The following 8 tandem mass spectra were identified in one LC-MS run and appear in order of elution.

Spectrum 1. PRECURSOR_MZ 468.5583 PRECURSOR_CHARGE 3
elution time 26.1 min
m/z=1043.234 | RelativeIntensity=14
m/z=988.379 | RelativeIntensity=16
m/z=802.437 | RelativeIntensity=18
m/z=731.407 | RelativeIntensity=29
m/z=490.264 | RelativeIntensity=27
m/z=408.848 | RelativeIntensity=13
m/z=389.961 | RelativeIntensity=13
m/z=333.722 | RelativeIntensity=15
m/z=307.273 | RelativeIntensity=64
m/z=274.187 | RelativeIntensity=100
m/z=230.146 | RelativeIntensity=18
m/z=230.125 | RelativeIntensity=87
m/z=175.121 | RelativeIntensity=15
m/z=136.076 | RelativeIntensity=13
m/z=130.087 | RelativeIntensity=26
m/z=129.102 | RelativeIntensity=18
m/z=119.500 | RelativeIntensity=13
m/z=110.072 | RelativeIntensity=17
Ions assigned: [(175.121, "y1+"), (274.187, "y2+"), (490.264, "y4+"), (731.407, "y7+"), (802.437, "y8+"), (110.072, "imm H")]
Peptide candidates:
  TTM(ox)DHAGAITDVR, 0.90
Bond coverage: 5 of 12; Precursor neutral mass: 1402.653 Da; Order not fixed by the main ion series: T1-H5, G7-I9, T10-D11

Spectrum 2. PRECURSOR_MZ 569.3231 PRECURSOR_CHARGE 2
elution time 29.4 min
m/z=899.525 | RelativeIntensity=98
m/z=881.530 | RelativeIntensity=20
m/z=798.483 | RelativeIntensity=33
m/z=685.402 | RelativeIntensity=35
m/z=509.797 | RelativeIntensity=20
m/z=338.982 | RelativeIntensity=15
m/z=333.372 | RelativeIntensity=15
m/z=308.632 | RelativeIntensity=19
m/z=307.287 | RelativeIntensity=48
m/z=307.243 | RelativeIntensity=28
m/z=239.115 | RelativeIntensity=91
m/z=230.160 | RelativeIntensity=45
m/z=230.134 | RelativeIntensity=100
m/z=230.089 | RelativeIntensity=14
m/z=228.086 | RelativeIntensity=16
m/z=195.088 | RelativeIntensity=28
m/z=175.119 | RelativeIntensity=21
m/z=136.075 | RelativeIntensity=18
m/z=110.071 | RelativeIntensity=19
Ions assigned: [(175.119, "y1+"), (685.402, "y6+"), (798.483, "y7+"), (899.525, "y8+"), (239.115, "b2+"), (881.530, "y8-H2O+"), (509.797, "y9-H2O++"), (110.071, "imm H")]
Peptide candidates:
  THTLTLPQAR, 0.90
Bond coverage: 4 of 9; Precursor neutral mass: 1136.632 Da; Order not fixed by the main ion series: T1-H2, T5-A9

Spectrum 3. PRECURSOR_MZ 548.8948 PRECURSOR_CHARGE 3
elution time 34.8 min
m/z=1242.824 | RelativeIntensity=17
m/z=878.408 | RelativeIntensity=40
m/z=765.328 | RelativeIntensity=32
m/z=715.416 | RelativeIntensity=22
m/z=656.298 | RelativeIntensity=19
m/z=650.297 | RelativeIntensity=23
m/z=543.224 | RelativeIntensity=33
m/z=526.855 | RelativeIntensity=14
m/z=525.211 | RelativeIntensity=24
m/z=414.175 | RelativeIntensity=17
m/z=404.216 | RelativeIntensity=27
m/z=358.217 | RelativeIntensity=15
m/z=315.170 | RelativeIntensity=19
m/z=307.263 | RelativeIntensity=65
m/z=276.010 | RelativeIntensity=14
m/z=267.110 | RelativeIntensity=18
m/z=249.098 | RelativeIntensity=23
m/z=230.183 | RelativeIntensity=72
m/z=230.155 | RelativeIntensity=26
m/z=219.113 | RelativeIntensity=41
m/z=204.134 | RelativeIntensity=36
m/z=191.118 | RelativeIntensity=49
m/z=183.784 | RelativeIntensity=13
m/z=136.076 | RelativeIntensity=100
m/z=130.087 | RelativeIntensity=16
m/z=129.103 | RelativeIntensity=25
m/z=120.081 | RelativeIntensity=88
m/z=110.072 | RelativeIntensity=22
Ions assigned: [(204.134, "y2+"), (404.216, "y4+"), (267.110, "b2+"), (414.175, "b3+"), (543.224, "b4+"), (656.298, "b5+"), (129.103, "y1-H2O+"), (130.087, "y1-NH3+"), (315.170, "y3-H2O+"), (249.098, "b2-H2O+"), (525.211, "b4-H2O+"), (110.072, "imm H"), (120.081, "imm F"), (136.076, "imm Y")]
Peptide candidates:
  EHFEIYDM(ox)C(cam)AEGK, 0.99
Bond coverage: 6 of 12; Precursor neutral mass: 1643.663 Da; Order not fixed by the main ion series: E1-H2, Y6-C9, A10-E11, G12-K13

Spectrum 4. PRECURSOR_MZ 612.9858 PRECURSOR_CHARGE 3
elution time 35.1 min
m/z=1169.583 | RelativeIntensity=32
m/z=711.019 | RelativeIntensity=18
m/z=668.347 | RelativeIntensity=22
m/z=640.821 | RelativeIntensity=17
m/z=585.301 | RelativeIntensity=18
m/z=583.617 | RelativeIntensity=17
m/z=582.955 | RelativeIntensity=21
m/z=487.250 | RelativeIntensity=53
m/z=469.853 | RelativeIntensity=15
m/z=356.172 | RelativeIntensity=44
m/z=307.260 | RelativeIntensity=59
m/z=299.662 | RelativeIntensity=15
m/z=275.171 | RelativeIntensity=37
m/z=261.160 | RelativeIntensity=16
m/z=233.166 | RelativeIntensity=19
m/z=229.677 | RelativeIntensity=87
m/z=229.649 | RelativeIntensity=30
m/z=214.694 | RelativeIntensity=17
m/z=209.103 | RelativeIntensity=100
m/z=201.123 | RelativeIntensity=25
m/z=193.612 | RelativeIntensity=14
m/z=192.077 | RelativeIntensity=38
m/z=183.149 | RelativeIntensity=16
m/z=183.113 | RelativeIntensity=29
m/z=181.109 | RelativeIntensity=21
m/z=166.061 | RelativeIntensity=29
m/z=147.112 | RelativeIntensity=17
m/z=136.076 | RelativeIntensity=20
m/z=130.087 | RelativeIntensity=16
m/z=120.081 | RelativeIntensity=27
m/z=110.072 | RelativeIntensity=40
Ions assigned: [(147.112, "y1+"), (275.171, "y3+"), (487.250, "y5+"), (1169.583, "y11+"), (585.301, "y11++"), (209.103, "b2+"), (356.172, "b3+"), (668.347, "b6+"), (130.087, "y1-NH3+"), (640.821, "y12-NH3++"), (181.109, "a2+"), (233.166, "internal-FI-CO"), (261.160, "internal-FI"), (110.072, "imm H"), (120.081, "imm F"), (136.076, "imm Y")]
Peptide candidates:
  AHFIAQPLAYHTPDAGK, 0.90
Bond coverage: 6 of 16; Precursor neutral mass: 1835.936 Da; Order not fixed by the main ion series: A1-H2, I4-Q6, P7-T12, P13-D14, A15-G16

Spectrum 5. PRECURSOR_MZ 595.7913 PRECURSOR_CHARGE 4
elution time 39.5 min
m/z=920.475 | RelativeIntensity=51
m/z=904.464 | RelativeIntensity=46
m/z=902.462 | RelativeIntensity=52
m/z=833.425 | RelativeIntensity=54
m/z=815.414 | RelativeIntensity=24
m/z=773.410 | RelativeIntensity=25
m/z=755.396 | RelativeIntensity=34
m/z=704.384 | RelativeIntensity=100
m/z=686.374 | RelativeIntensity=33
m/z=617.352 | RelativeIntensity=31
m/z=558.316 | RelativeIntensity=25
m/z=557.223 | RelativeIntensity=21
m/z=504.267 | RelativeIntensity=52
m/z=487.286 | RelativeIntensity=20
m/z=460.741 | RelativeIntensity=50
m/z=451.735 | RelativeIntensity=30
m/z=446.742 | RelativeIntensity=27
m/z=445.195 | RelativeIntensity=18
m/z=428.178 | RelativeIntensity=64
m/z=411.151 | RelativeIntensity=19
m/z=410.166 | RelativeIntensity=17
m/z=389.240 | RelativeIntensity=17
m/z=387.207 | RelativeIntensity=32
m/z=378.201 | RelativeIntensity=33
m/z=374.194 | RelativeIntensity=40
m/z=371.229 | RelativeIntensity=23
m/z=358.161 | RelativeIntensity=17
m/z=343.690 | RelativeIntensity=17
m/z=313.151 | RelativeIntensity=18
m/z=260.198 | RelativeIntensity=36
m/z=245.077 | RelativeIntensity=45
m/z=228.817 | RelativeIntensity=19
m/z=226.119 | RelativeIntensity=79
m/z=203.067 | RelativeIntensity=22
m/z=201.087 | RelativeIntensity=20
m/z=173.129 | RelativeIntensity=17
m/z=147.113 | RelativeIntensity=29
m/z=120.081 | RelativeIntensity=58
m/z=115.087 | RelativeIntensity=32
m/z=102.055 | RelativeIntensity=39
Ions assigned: [(147.113, "y1+"), (260.198, "y2+"), (389.240, "y3+"), (504.267, "y4+"), (617.352, "y5+"), (704.384, "y6+"), (833.425, "y7+"), (904.464, "y8+"), (374.194, "b3+"), (558.316, "b5+"), (686.374, "b6+"), (343.690, "b6++"), (773.410, "b7+"), (387.207, "b7++"), (920.475, "b8+"), (460.741, "b8++"), (371.229, "y3-H2O+"), (815.414, "y7-H2O+"), (755.396, "b7-H2O+"), (378.201, "b7-H2O++"), (902.462, "b8-H2O+"), (451.735, "b8-H2O++"), (201.087, "internal-EA"), (203.067, "internal-SD"), (226.119, "internal-PQ"), (245.077, "internal-DE"), (313.151, "internal-PQS"), (358.161, "internal-LDE"), (428.178, "internal-PQSD"), (445.195, "internal-ESLD"), (557.223, "internal-PQSDE"), (102.055, "imm E"), (120.081, "imm F")]
Peptide candidates:
  VHHIAQSFPQSDEAESLDELK, 0.99
Bond coverage: 13 of 20; Precursor neutral mass: 2379.136 Da; Order not fixed by the main ion series: V1-H3, I4-A5, P9-E13

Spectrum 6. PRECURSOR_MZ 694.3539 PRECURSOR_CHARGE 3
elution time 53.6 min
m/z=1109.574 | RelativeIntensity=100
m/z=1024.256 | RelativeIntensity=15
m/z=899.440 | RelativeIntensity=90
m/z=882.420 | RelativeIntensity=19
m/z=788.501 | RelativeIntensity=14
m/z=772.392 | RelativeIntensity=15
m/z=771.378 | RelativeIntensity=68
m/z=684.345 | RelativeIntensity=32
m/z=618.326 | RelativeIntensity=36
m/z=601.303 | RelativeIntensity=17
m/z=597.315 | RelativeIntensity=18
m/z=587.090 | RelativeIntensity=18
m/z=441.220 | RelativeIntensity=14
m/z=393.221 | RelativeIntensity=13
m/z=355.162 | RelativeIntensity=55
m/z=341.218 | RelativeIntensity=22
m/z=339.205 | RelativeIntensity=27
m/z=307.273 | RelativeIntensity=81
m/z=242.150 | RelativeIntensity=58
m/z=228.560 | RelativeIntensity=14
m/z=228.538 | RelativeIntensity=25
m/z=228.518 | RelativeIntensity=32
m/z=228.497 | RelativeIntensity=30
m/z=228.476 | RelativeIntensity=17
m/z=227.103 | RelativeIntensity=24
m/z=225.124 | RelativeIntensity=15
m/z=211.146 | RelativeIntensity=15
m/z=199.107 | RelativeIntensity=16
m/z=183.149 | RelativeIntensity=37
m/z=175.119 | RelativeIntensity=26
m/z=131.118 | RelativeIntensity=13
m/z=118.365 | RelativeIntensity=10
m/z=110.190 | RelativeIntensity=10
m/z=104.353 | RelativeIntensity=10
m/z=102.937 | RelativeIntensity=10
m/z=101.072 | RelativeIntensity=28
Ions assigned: [(175.119, "y1+"), (393.221, "y3+"), (597.315, "y5+"), (684.345, "y6+"), (771.378, "y7+"), (899.440, "y8+"), (1109.574, "y10+"), (242.150, "b2+"), (341.218, "b3+"), (618.326, "b5+"), (441.220, "y8-H2O++"), (225.124, "b2-NH3+"), (601.303, "b5-NH3+"), (183.149, "internal-PL-CO"), (199.107, "internal-PE-CO"), (211.146, "internal-PL"), (227.103, "internal-PE"), (339.205, "internal-QPL"), (355.162, "internal-PEQ"), (101.072, "imm Q")]
Peptide candidates:
  LQVYNPEQPLQSSGFAFR, 0.99
Bond coverage: 10 of 17; Precursor neutral mass: 2080.040 Da; Order not fixed by the main ion series: L1-Q2, Y4-N5, P6-Q8, P9-L10, G14-F15, A16-F17

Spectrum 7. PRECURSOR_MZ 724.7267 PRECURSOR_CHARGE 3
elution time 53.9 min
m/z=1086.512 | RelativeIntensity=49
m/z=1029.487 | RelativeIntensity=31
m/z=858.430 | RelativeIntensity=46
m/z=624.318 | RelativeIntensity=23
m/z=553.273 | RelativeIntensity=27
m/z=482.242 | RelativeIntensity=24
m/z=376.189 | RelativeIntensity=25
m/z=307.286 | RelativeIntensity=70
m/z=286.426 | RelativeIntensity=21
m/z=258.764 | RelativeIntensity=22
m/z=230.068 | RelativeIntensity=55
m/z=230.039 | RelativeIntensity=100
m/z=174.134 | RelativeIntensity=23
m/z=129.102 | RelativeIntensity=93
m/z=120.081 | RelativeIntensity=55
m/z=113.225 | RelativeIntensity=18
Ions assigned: [(482.242, "y4+"), (553.273, "y5+"), (624.318, "y6+"), (858.430, "y8+"), (1029.487, "y10+"), (1086.512, "y11+"), (129.102, "y1-H2O+"), (120.081, "imm F")]
Peptide candidates:
  KVFLDLLSAVGGNPHAAFGMK, 0.90
Bond coverage: 6 of 20; Precursor neutral mass: 2171.158 Da; Order not fixed by the main ion series: K1-V10, G12-N13, P14-H15, F18-K21

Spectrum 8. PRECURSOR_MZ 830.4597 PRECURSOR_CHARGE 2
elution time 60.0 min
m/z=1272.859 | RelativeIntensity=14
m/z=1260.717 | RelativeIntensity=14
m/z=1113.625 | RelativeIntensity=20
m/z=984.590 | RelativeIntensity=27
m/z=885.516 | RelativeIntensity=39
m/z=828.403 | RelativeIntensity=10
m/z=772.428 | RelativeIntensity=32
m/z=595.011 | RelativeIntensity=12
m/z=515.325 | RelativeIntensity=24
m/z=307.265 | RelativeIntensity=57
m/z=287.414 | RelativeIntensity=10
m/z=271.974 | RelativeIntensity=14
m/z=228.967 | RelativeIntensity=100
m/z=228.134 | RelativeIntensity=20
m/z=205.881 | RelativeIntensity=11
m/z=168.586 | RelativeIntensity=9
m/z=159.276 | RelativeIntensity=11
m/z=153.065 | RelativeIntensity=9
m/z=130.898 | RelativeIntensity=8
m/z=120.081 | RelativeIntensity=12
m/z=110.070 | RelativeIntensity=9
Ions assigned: [(515.325, "y4+"), (772.428, "y7+"), (885.516, "y8+"), (984.590, "y9+"), (1113.625, "y10+"), (228.134, "b3+"), (120.081, "imm F")]
Peptide candidates:
  LGGATFEVLAADLVQR, 0.90
Bond coverage: 6 of 15; Precursor neutral mass: 1658.905 Da; Order not fixed by the main ion series: L1-G3, A4-F6, A10-D12, L13-R16

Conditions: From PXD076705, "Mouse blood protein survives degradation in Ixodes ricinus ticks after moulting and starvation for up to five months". Source species: Ixodes ricinus. The study asks whether mouse blood proteins taken up by Ixodes ricinus larvae persist through moulting into nymphs and during later starvation, which is relevant to alpha-Gal sensitisation by ticks. Larvae were fed on mice and moulted into nymphs, and pooled nymphs were analysed at 0, 10 and 20 weeks of starvation. Unfed larvae served as the negative control. Sample conditions: material: whole tick protein extract (pooled ticks). The digestion used trypsin. Setup: Q Exactive HF, HCD.